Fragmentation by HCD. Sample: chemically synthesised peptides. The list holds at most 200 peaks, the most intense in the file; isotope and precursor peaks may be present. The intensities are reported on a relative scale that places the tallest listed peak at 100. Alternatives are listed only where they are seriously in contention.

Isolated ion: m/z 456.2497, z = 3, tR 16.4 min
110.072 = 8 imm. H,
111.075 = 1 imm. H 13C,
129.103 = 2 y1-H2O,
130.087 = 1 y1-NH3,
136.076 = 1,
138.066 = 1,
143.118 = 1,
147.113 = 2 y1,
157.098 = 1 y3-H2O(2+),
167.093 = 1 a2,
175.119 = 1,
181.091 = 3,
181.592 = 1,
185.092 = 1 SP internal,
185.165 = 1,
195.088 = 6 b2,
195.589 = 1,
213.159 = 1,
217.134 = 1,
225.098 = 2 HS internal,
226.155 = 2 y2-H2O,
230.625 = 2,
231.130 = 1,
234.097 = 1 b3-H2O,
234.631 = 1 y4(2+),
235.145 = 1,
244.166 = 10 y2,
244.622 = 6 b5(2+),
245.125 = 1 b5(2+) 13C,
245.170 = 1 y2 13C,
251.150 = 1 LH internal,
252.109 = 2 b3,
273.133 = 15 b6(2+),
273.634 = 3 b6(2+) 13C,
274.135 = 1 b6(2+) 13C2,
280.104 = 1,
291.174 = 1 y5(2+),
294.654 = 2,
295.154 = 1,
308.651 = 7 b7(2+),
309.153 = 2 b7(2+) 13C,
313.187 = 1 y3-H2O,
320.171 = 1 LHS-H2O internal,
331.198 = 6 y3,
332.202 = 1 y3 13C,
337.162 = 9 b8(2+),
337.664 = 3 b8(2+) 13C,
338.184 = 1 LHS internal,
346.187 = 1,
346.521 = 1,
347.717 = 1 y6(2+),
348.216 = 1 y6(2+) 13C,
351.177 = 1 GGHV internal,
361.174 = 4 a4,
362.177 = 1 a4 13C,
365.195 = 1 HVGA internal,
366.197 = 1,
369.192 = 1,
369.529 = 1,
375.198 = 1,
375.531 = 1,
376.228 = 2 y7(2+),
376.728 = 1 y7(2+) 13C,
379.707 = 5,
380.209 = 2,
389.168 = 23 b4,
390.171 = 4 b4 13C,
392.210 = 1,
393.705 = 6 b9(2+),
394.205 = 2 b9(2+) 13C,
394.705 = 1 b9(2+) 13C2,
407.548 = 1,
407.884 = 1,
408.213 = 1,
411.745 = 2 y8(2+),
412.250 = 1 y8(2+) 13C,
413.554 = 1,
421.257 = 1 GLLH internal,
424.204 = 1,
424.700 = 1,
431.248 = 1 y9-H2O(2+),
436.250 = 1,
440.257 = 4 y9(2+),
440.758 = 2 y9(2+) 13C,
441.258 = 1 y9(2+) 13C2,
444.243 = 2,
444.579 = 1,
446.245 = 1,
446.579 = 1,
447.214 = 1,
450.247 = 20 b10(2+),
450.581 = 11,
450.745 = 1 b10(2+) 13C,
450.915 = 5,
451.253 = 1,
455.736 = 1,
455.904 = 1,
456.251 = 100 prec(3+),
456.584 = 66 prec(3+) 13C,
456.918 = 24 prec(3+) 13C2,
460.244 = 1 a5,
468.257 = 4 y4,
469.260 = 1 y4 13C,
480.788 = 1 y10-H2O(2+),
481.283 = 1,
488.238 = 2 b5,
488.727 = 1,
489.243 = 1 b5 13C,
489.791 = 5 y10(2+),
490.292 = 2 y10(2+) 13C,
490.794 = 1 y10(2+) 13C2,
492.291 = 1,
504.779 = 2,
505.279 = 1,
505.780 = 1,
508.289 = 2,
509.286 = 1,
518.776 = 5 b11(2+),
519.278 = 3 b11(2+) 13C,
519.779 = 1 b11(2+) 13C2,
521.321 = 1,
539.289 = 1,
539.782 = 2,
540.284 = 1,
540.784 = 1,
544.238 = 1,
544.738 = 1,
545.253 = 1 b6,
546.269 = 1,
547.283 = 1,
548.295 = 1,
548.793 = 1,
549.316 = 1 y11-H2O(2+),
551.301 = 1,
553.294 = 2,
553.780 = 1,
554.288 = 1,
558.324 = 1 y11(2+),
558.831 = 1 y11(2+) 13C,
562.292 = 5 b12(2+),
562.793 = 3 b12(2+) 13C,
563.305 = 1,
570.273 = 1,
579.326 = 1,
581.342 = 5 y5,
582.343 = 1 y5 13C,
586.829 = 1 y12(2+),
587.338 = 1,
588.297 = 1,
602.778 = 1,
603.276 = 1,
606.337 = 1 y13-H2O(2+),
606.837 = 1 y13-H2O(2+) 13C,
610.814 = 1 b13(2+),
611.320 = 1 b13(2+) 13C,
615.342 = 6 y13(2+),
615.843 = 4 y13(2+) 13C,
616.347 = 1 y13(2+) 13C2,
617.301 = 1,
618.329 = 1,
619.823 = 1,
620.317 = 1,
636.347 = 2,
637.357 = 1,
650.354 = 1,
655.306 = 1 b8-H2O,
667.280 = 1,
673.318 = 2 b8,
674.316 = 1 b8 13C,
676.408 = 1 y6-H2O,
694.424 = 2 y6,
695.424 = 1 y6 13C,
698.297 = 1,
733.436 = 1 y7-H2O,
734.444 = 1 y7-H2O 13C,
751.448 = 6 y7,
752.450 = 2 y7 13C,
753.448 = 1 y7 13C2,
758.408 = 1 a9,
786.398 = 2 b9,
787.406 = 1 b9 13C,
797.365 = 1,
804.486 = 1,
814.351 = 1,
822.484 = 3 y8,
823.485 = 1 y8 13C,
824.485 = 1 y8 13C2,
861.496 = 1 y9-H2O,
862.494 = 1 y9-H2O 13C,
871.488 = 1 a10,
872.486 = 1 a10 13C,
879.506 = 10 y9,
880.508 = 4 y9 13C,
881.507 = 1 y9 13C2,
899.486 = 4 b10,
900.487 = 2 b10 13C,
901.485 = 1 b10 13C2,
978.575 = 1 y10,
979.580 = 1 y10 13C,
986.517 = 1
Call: HGGHVGAGLLHSPK
Confidence: 0.99
Monoisotopic mass: 1365.7266 Da
Precursor mass error: +0.5 ppm
Explained intensity: 85%
Precursor neutral mass: 1365.727 Da